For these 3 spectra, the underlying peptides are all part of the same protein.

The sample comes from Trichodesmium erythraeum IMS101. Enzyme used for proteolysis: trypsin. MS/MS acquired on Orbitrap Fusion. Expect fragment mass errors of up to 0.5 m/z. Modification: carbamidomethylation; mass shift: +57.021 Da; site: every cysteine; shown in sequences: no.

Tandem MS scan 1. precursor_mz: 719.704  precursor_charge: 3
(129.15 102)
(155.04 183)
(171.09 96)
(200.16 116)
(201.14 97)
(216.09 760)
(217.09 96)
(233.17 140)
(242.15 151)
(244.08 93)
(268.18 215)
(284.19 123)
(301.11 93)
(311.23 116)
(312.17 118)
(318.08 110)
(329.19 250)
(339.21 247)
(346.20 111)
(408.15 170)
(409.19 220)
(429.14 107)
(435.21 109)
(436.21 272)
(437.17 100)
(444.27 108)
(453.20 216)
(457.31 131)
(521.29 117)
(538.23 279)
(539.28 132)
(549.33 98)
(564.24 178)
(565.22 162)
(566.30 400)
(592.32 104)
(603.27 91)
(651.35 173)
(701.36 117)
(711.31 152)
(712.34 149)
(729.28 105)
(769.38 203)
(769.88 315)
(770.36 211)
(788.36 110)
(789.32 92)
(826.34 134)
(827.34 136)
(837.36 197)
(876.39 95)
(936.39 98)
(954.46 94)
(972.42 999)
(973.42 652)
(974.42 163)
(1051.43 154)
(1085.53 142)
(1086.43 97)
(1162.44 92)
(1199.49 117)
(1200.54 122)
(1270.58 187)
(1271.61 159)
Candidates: {"TNLQYPGLANIPSHLEFDK": "99%"}
Fragment annotation: 216.09: b2 | 244.08: y2-H2O | 301.11: a3 | 312.17: b3-NH3 | 329.19: b3 | 409.19: y3 | 457.31: b4 | 538.23: y4 | 539.28: y4 isotope | 603.27: b5-NH3 | 651.35: y5 | 769.88: y14++ | 770.36: y6-H2O | 788.36: y6 | 954.46: y8-H2O | 972.42: y8 | 973.42: y8 isotope | 1085.53: y9 | 1086.43: y9 isotope | 1199.49: y10 | 1270.58: y11 | 1271.61: y11 isotope

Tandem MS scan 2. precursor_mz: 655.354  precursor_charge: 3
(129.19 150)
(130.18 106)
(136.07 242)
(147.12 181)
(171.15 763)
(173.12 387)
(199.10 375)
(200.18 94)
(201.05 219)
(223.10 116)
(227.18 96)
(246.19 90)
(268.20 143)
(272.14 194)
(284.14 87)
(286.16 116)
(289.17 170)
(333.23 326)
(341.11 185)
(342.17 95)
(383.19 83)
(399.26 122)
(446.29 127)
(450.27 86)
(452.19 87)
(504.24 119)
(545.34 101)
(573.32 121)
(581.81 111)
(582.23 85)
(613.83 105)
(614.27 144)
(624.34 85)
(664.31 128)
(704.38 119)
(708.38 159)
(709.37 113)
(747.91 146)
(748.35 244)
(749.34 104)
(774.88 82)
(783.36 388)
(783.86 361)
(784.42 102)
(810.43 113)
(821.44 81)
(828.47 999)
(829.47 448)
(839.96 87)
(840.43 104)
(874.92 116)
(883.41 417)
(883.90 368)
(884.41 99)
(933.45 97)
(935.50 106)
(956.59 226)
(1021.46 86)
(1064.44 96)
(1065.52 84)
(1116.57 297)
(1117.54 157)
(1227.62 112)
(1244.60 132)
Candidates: {"VVSIASYQCKPGEVISVK": "99%"}
Fragment annotation: 136.07: immonium Y | 147.12: y1 | 171.15: a2 | 199.10: b2 | 246.19: y2 | 268.20: b3-H2O | 286.16: b3 | 333.23: y3 | 399.26: b4 | 446.29: y4 | 452.19: b5-H2O | 545.34: y5 | 613.83: y11-H2O++ | 704.38: y12++ | 748.35: y13++ | 783.36: y14++ | 810.43: y8-H2O | 828.47: y8 | 829.47: y8 isotope | 840.43: y15++ | 883.41: y16++ | 933.45: y17++ | 956.59: y9 | 1116.57: y10 | 1117.54: y10 isotope | 1227.62: y11-NH3 | 1244.60: y11

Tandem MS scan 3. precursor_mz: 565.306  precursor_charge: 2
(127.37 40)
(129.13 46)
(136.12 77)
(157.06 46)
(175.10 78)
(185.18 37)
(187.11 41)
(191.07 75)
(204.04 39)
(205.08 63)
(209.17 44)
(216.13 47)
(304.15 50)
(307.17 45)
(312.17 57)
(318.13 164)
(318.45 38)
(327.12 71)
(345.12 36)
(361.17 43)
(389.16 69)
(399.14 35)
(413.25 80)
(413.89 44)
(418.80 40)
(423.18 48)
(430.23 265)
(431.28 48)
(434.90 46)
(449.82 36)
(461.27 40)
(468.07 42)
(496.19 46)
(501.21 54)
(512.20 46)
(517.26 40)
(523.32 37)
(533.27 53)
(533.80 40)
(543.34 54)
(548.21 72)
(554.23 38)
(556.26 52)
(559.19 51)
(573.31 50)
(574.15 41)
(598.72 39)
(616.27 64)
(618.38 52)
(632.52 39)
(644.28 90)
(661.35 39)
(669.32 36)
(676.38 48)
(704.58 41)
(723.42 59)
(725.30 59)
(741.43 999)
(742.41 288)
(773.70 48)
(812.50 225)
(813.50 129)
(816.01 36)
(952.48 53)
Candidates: {"LGM[Oxidation]APTIPSAR": "99%"}
Fragment annotation: 157.06: y1-H2O | 175.10: y1 | 318.13: b3 | 361.17: a4 | 389.16: b4 | 413.25: y4-NH3 | 430.23: y4 | 431.28: y4 isotope | 543.34: y5 | 644.28: y6 | 723.42: y7-H2O | 741.43: y7 | 742.41: y7 isotope | 812.50: y8 | 813.50: y8 isotope

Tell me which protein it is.
Small ribosomal subunit protein uS4 (rpsD, Q119M5).

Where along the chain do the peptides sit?
LGMAPTIPSAR (99-109), VVSIASYQCKPGEVISVK (123-140), TNLQYPGLANIPSHLEFDK (151-169).

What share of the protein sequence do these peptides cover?
Covered residues: 48/202 (24%).